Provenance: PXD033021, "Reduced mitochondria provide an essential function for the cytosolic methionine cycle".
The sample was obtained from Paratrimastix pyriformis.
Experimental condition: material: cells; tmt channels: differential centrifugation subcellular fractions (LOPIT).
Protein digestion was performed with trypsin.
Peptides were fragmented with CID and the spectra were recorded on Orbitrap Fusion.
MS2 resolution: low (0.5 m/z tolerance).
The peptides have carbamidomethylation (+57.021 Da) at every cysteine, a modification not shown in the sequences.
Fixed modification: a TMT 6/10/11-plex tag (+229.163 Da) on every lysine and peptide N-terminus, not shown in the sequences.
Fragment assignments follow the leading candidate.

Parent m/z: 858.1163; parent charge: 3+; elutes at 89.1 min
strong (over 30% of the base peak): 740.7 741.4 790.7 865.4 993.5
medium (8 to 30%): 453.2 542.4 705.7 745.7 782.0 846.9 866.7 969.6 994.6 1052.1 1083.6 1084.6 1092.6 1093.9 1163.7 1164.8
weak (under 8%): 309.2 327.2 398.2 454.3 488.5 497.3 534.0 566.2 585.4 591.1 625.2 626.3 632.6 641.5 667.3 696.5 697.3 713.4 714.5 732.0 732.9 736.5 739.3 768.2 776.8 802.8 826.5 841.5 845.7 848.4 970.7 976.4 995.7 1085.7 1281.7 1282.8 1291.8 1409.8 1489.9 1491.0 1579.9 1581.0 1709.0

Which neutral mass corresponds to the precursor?
The value is 2571.327 Da, the product of (m/z − 1.00728) and 3.

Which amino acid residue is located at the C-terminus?
R = arginine.

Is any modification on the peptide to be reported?
Modifications to report: none.

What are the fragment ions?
[(453.2, "y3+ +YDR"), (566.2, "y4+ +I"), (667.3, "y5+ +T"), (865.4, "y7+ +PT"), (993.5, "y8+ +Q"), (497.3, "y8++"), (1092.6, "y9+ +V"), (1163.7, "y10+ +A"), (1291.8, "y11+ +Q"), (1489.9, "y13+ +PT"), (745.7, "y13++"), (585.4, "b3+ +LNQ"), (713.4, "b4+ +Q"), (841.5, "b5+ +Q"), (969.6, "b6+ +Q"), (1083.6, "b7+ +N"), (542.4, "b7++"), (1281.7, "b9+ +PT"), (1409.8, "b10+ +Q"), (705.7, "b10++"), (740.7, "b11++ +A"), (1579.9, "b12+ +V"), (790.7, "b12++"), (848.4, "y7-NH3+"), (976.4, "y8-NH3+"), (736.5, "y13-H2O++"), (732.0, "b11-H2O++"), (1052.1, "b17-H2O++ or b17-NH3++"), (454.3, "y3+ isotope"), (714.5, "b4+ isotope"), (970.7, "b6+ isotope"), (1084.6, "b7+ isotope"), (1282.8, "b9+ isotope"), (1491.0, "y13+ isotope"), (1581.0, "b12+ isotope")]

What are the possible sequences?
LNQQQQNPTQAVQPTTIYDR
How sure: very high

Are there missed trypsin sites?
No.

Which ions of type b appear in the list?
b3, b4, b5, b6, b7, b9, b10, b11 and b12.